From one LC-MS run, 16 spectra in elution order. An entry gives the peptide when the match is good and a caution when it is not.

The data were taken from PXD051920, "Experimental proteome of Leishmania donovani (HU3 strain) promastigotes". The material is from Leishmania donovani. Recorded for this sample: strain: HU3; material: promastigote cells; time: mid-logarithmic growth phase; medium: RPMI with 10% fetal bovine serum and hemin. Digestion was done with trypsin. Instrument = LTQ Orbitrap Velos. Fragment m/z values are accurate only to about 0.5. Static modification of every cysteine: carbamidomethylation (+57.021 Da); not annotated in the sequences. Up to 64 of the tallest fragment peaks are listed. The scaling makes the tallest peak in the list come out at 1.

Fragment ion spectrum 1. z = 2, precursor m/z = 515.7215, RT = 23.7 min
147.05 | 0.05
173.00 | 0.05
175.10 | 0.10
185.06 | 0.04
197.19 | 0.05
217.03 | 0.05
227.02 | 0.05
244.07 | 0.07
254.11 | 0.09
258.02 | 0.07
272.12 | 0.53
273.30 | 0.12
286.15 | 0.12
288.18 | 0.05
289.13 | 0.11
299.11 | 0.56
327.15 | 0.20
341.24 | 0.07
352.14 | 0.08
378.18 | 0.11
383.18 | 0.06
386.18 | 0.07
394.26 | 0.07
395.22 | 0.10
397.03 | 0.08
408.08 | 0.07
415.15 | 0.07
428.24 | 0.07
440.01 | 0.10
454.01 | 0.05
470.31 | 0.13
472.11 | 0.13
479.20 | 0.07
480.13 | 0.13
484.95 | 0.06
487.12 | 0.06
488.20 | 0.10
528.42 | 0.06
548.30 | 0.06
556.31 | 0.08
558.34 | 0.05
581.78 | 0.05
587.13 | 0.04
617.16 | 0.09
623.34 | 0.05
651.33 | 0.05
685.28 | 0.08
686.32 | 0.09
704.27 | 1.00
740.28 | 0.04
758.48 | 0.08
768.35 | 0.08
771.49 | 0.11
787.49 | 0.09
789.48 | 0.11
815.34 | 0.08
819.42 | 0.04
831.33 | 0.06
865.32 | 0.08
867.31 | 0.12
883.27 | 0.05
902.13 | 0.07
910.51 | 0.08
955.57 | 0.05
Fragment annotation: 704.27 -> y6, 299.11 -> a2, 327.15 -> b2, 867.31 -> y7, 617.16 -> y5, 686.32 -> y6-H2O, 397.03 -> y3-H2O or b3-NH3, 415.15 -> y3, 386.18 -> a3, 147.05 -> y1
Peptide candidates: {"YYSSDMHK": "fair"}

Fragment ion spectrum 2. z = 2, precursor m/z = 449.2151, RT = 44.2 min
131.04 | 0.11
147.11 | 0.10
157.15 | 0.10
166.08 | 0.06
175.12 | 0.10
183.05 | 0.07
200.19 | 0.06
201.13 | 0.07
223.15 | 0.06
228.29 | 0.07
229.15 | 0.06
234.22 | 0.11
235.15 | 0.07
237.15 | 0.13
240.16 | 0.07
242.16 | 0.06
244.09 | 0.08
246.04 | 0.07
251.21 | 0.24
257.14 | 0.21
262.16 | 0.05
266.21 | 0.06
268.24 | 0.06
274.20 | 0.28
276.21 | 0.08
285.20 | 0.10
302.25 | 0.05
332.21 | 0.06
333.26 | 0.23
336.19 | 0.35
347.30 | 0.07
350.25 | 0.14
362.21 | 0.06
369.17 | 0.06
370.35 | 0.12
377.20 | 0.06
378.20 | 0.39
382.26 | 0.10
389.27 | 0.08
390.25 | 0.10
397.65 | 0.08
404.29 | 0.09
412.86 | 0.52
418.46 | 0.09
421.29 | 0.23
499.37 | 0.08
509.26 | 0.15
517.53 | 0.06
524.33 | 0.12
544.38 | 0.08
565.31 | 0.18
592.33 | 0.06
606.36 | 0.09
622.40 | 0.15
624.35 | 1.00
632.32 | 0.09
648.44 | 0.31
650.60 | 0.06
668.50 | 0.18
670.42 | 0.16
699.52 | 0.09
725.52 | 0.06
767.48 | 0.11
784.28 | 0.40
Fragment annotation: no ion series assigned
Peptide candidates: unidentified

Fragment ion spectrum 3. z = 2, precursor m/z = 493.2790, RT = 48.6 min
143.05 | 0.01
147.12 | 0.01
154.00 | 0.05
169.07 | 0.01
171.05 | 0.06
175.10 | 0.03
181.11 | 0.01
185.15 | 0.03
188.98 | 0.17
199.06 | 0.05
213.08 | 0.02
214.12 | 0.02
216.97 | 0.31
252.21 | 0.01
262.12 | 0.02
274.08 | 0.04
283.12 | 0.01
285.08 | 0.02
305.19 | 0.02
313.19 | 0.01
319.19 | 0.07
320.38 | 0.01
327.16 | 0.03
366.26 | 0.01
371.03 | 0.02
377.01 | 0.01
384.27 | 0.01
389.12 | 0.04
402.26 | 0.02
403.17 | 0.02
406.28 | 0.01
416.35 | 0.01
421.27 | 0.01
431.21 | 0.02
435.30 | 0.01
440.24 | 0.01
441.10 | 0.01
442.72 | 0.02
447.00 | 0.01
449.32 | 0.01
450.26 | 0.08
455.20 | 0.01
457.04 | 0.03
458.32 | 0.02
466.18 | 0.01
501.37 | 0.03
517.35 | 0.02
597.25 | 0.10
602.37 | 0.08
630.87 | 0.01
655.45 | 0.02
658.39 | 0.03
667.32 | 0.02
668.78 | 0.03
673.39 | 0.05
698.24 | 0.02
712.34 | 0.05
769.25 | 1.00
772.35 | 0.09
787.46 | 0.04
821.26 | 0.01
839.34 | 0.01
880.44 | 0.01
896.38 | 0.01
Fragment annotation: 602.37 -> y5, 171.05 -> a2, 199.06 -> b2, 673.39 -> y6, 787.46 -> y7, 175.10 -> y1, 501.37 -> y4
Peptide candidates: {"TPNATVNIR": "firm"}
Bond coverage: 5 of 8 | Order not fixed by the main ion series: T1-P2, V6-I8

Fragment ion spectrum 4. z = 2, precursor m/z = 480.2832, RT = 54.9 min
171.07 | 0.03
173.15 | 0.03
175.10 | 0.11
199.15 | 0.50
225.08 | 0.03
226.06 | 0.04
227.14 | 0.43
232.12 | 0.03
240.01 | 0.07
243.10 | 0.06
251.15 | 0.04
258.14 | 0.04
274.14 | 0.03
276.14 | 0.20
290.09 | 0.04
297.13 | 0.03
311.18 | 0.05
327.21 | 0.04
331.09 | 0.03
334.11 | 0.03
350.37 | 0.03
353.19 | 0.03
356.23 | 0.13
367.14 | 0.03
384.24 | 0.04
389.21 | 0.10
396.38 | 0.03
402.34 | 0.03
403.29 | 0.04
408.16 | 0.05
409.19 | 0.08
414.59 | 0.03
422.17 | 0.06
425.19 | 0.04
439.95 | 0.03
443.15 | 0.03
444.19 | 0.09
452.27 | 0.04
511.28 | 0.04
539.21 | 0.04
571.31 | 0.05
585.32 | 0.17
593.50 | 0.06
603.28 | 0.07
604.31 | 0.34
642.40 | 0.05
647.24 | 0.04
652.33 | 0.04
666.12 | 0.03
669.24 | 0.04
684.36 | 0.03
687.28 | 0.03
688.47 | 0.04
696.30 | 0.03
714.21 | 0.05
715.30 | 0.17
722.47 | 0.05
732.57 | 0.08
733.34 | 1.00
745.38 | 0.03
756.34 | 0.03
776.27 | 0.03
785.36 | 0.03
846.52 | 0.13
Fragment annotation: 733.34 -> y6, 199.15 -> a2, 227.14 -> b2, 604.31 -> y5, 276.14 -> y2, 715.30 -> y6-H2O, 846.52 -> y7, 356.23 -> b3, 175.10 -> y1, 389.21 -> y3, 571.31 -> b5, 258.14 -> y2-H2O, 684.36 -> b6, 785.36 -> b7
Peptide candidates: {"ILEQSITR": "good"}
Bond coverage: 6 of 7 | Order not fixed by the main ion series: Q4-S5

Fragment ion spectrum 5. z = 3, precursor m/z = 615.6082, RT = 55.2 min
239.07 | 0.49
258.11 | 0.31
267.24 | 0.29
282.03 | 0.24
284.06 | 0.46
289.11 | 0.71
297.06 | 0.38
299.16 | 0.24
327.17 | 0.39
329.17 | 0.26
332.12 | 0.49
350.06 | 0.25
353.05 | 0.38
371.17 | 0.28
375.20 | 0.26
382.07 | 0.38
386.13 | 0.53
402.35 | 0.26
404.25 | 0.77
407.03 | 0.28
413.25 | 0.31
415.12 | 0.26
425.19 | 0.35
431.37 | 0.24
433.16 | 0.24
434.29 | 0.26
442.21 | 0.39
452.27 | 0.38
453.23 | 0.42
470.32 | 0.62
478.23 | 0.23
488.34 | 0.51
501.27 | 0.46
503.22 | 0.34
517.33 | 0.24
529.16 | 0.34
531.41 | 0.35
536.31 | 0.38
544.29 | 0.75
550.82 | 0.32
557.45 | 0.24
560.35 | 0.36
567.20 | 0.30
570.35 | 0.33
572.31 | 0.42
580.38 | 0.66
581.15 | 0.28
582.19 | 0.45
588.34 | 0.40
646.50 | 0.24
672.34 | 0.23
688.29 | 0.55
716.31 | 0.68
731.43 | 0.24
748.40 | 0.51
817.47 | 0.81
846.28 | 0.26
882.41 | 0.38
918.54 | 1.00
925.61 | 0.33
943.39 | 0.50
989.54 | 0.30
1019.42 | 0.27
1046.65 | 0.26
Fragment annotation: no ion series assigned
Peptide candidates: no peptide assigned

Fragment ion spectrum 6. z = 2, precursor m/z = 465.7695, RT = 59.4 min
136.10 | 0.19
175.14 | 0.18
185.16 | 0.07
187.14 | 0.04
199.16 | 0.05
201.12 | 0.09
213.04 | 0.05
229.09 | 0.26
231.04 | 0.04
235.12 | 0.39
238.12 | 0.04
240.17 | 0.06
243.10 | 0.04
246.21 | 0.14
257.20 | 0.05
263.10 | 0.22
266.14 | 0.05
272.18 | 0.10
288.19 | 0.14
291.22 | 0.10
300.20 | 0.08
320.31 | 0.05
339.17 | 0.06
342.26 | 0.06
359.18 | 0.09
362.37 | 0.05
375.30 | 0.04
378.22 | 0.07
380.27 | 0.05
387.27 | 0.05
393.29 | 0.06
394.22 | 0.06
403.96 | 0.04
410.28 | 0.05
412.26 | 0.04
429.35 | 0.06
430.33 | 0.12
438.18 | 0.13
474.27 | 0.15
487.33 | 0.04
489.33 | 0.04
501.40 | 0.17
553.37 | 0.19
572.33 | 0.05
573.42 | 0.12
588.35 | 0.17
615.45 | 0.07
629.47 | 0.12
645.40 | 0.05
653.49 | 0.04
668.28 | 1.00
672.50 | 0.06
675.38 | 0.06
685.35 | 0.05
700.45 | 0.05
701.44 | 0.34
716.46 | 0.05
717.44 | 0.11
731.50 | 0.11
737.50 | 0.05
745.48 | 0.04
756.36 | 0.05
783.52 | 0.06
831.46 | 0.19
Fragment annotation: 668.28 -> b7-NH3, 501.40 -> y5, 246.21 -> y2, 629.47 -> y6, 430.33 -> y4, 359.18 -> y3, 783.52 -> y8-H2O, 342.26 -> y3-NH3, 572.33 -> b6, 685.35 -> b7, 700.45 -> y7, 213.04 -> b2-H2O, 412.26 -> b4-H2O
Peptide candidates: {"(ac)-STAQAAIVK": "fair"}

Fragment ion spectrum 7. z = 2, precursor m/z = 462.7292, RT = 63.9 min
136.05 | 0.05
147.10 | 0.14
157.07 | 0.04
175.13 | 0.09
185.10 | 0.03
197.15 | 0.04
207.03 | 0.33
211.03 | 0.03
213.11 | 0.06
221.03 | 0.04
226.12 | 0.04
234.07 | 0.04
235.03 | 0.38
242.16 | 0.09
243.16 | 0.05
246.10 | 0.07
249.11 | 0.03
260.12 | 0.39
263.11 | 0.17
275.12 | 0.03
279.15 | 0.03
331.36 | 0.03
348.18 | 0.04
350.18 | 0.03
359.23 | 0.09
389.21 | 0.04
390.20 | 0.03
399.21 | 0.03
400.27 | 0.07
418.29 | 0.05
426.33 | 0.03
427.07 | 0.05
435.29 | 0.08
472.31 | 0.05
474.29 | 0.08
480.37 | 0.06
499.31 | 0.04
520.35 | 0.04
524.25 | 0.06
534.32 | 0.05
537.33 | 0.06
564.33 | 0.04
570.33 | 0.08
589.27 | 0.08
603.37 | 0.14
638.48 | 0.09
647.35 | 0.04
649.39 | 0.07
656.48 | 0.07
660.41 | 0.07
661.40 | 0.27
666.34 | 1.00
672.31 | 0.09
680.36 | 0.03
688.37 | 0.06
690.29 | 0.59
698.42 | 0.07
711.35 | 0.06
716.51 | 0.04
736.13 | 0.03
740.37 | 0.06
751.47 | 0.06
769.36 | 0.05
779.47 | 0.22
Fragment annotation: 690.29 -> y6, 235.03 -> b2, 207.03 -> a2, 661.40 -> b6-H2O, 603.37 -> y5, 359.23 -> y3, 672.31 -> y6-H2O, 175.13 -> y1, 474.29 -> y4, 246.10 -> y2, 157.07 -> y1-H2O
Peptide candidates: {"SFSEDLAR": "good"}
Bond coverage: 6 of 7 | Order not fixed by the main ion series: S1-F2

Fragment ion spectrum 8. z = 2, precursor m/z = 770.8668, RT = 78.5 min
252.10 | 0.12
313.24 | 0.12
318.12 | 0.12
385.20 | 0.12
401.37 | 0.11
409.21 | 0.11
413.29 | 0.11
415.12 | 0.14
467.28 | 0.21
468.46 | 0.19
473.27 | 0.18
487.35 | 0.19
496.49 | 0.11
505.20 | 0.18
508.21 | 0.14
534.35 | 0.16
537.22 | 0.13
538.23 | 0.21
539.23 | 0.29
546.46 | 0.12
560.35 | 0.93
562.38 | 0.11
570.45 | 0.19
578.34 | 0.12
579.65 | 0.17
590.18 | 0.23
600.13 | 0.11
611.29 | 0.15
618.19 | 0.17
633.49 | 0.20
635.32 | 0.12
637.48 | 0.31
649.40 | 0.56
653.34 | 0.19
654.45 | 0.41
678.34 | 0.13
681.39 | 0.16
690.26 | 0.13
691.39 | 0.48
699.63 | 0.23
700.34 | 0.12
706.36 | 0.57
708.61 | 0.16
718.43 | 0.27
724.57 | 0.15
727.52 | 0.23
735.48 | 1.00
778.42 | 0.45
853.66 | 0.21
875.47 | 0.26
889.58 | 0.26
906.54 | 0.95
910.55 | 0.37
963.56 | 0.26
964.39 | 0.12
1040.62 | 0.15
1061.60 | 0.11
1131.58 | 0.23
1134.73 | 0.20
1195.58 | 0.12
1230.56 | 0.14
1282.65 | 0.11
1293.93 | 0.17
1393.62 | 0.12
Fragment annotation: 906.54 -> y8, 560.35 -> y5, 691.39 -> y6, 778.42 -> y7, 963.56 -> b9-H2O, 508.21 -> a5, 635.32 -> b6, 964.39 -> b9-H2O iso1, 1061.60 -> b10-NH3
Peptide candidates: {"TETGFVQSMPNSSR": "fair"}

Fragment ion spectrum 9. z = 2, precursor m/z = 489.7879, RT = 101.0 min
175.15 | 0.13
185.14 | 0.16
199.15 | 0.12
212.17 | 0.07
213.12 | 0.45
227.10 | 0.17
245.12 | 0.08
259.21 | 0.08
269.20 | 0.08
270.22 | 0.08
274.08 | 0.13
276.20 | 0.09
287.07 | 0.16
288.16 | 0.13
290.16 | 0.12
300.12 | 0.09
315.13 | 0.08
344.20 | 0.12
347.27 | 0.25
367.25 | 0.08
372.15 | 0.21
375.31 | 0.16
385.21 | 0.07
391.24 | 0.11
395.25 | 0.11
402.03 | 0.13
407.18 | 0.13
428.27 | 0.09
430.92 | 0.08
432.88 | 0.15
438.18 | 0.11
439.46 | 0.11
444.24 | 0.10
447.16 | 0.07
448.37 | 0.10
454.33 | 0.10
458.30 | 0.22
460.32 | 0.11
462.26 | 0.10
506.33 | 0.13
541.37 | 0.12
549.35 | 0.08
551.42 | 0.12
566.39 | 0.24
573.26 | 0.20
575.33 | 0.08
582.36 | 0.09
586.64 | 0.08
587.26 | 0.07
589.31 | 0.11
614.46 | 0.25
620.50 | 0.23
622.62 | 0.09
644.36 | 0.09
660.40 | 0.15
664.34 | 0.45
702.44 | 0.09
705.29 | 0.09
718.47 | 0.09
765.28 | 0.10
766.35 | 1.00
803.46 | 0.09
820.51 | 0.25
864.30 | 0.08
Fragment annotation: 664.34 -> y6, 820.51 -> y8, 551.42 -> y5, 541.37 -> b6, 438.18 -> y4, 428.27 -> b5, 315.13 -> b4
Peptide candidates: {"GTGVILFGSK": "fair"}

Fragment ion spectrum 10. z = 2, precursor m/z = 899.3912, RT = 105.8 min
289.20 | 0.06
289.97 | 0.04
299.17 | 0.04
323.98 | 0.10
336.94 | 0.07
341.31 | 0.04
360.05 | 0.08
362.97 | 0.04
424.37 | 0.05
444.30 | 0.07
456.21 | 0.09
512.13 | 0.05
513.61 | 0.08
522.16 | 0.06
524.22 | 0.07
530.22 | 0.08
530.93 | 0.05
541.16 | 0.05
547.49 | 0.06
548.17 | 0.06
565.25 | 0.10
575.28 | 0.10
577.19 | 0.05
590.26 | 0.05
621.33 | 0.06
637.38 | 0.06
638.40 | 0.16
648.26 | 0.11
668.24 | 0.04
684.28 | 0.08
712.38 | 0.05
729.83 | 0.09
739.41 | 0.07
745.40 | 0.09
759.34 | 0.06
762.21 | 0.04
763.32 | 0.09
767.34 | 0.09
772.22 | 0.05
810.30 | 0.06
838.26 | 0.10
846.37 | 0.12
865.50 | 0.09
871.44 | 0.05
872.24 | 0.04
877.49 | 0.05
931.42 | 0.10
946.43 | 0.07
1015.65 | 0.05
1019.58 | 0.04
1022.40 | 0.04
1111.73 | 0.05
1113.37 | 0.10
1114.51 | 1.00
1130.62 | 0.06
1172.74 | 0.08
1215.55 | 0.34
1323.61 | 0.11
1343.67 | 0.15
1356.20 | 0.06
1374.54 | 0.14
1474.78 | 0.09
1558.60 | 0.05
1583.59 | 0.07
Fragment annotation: 1114.51 -> y10, 1215.55 -> y11, 1323.61 -> b13-H2O, 323.98 -> b2, 565.25 -> b5-H2O, 763.32 -> b7-H2O, 1474.78 -> y14, 684.28 -> b6, 512.13 -> b4, 772.22 -> y6
Peptide candidates: {"YCTSATPSGTAEDYFK": "good"}
Bond coverage: 5 of 15 | Order not fixed by the main ion series: Y1-C2, T3-S4, P7-T10, A11-K16

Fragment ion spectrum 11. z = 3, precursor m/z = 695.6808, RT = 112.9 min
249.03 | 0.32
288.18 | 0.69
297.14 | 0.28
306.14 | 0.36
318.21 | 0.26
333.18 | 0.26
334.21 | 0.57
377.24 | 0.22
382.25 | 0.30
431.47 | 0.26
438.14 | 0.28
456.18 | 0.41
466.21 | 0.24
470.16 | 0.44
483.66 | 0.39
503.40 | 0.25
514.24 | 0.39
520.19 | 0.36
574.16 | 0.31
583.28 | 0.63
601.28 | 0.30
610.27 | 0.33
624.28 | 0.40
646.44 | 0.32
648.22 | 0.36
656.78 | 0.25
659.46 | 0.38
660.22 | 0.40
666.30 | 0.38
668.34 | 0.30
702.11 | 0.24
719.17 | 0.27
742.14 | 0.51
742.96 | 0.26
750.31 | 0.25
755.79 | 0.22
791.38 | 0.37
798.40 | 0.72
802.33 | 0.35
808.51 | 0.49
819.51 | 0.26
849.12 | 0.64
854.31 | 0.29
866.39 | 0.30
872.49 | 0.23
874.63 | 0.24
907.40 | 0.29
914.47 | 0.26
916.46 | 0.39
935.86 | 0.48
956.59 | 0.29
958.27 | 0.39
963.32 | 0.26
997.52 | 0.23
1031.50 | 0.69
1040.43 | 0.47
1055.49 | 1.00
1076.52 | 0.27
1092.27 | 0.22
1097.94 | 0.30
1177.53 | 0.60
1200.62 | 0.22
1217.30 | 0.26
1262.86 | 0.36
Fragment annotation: no ion series assigned
Peptide candidates: no peptide assigned

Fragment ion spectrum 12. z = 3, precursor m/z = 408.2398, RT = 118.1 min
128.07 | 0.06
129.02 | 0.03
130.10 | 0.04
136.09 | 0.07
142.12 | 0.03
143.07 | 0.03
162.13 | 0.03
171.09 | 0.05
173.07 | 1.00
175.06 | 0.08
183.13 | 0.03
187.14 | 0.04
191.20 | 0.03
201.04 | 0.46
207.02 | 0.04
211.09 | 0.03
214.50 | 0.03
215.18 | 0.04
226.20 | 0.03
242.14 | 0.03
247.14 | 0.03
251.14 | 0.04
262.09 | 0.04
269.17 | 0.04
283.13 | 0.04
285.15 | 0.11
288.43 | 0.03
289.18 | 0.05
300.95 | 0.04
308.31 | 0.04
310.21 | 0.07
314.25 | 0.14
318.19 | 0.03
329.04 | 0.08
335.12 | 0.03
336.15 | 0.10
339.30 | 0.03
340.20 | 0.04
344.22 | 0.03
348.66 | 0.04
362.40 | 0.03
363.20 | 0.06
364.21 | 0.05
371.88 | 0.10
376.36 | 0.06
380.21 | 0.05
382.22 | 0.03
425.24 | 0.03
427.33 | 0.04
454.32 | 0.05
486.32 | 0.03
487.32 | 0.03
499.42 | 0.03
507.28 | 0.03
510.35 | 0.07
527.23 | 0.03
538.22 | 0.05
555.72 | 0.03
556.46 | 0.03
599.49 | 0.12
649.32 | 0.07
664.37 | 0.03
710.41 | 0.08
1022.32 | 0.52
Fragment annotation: no ion series assigned
Peptide candidates: unassigned

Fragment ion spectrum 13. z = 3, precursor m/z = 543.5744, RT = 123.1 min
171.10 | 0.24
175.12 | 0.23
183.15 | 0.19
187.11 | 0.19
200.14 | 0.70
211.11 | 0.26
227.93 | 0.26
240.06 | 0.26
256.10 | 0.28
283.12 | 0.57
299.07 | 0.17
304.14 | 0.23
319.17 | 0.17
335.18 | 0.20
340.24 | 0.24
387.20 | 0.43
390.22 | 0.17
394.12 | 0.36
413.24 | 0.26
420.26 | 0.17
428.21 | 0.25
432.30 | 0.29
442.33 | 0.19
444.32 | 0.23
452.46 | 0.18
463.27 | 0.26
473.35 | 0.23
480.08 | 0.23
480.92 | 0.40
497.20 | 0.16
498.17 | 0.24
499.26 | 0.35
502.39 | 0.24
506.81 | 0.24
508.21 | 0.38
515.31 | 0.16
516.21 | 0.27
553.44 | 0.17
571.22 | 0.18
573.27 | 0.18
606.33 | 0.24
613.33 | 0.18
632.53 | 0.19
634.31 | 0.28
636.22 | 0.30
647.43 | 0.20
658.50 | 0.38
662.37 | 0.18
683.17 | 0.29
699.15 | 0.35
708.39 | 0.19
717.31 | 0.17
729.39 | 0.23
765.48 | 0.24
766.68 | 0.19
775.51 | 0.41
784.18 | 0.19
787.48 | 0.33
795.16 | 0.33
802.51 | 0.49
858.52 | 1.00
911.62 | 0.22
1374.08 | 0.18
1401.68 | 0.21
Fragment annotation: no ion series assigned
Peptide candidates: none found

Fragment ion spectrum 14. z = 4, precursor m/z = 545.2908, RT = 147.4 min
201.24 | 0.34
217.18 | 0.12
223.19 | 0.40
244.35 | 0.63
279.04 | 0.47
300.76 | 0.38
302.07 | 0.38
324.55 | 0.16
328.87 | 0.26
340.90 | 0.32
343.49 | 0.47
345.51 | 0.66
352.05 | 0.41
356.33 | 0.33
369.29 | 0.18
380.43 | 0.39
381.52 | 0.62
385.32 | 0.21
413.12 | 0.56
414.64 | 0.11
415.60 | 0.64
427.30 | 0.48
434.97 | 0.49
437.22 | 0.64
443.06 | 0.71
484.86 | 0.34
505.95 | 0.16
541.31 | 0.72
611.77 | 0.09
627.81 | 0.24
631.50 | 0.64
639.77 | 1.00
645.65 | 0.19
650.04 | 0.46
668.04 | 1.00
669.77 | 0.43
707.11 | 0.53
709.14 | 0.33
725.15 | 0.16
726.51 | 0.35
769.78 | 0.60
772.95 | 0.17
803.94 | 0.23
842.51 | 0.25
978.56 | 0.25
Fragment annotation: no ion series assigned
Peptide candidates: unidentified

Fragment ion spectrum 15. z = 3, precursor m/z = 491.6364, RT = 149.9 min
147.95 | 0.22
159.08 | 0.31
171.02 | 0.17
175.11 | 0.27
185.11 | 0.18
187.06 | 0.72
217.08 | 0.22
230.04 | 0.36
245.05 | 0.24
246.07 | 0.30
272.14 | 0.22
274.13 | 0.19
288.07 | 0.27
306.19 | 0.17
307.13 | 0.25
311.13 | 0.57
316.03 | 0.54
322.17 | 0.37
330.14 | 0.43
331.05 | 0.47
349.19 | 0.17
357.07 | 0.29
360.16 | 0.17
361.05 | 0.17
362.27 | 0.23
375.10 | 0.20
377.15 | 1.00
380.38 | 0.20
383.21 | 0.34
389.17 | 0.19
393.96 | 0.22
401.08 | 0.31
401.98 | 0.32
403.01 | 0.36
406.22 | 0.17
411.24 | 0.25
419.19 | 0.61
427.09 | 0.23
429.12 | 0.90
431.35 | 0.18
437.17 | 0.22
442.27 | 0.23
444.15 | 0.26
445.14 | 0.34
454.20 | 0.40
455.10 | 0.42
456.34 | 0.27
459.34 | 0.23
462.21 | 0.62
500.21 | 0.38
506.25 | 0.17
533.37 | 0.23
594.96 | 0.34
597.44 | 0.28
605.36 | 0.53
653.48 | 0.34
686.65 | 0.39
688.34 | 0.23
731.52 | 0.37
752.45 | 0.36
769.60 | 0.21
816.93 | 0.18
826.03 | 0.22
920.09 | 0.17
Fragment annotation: no ion series assigned
Peptide candidates: no reliable match

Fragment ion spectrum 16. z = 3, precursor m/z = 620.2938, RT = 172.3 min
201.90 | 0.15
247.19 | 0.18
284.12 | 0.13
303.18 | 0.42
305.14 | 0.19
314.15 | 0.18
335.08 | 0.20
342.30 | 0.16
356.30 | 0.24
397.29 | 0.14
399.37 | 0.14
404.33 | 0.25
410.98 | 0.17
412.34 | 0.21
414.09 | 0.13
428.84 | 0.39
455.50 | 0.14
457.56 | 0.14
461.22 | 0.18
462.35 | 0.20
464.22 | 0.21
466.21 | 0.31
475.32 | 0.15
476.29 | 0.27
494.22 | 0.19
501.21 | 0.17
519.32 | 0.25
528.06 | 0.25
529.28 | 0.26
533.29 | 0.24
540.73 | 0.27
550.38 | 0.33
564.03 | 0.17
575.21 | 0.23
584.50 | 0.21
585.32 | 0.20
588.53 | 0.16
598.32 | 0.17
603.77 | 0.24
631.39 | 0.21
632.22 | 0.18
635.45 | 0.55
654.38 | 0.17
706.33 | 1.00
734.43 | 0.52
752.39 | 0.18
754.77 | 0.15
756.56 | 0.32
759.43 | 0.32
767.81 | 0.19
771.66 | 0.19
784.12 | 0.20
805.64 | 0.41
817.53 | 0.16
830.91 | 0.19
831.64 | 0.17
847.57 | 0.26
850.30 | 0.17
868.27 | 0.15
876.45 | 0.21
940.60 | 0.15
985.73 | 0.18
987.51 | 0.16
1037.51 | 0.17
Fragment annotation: 706.33 -> y7, 635.45 -> y6, 303.18 -> y3, 805.64 -> y8, 528.06 -> b10^2, 404.33 -> y4, 533.29 -> b5-H2O, 876.45 -> y9, 464.22 -> b4, 305.14 -> a3, 850.30 -> y17^2, 475.32 -> y5
Peptide candidates: {"CTAMSVFDAAVACATGVK": "firm"}
Bond coverage: 9 of 17 | Order not fixed by the main ion series: T2-M4, S5-A9, G16-K18